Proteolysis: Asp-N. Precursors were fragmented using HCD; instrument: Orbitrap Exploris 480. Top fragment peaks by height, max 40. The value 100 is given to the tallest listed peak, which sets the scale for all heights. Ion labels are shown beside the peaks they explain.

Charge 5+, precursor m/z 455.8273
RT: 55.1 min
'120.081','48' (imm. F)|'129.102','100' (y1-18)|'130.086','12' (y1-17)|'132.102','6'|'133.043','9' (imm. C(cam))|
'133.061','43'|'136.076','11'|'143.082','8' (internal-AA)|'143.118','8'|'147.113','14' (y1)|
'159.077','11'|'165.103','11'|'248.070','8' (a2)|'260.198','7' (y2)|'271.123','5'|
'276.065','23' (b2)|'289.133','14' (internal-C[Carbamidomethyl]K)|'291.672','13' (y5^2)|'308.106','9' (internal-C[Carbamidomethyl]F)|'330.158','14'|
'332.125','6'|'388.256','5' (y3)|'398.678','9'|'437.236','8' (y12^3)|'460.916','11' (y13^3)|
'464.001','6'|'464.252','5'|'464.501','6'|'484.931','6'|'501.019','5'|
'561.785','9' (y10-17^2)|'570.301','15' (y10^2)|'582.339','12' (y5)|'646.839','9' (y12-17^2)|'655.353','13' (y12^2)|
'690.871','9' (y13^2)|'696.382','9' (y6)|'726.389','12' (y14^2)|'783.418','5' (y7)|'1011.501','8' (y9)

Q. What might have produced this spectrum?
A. DC[Carbamidomethyl]FC[Carbamidomethyl]KIAAGIKNNSNGHQLK
Reliability: 0.99
Close rivals: none

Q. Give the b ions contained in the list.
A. b2.